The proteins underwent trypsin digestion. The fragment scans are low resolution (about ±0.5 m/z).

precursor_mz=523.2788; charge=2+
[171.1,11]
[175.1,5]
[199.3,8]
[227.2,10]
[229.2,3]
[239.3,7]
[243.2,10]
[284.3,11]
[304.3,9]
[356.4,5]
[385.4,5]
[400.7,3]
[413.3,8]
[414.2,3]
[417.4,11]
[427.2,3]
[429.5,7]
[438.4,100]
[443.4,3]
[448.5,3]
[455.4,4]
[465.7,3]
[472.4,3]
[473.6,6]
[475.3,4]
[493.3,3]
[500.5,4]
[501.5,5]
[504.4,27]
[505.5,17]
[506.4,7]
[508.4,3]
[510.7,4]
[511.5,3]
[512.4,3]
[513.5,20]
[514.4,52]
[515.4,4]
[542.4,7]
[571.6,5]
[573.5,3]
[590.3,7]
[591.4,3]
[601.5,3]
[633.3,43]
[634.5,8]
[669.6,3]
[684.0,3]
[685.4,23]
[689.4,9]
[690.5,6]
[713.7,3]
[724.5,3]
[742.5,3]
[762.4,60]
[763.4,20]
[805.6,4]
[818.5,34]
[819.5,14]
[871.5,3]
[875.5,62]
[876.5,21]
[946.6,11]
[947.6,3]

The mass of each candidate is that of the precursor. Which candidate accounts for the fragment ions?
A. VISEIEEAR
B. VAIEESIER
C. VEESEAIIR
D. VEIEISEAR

Choice B, VAIEESIER.

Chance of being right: 0.99
Peak identities: 438.4 (y7(2+)), 875.5 (y7), 762.4 (y6), 514.4 (parent-H2O(2+)), 633.3 (y5), 504.4 (y4), 876.5 (y7+i), 763.4 (y6+i), 284.3 (b3), 417.4 (y3), 946.6 (y8), 171.1 (b2), 304.3 (y2), 413.3 (b4), 634.5 (y5+i), 542.4 (b5), 175.1 (y1), 724.5 (b7-H2O), 742.5 (b7), 871.5 (b8), 947.6 (y8+i)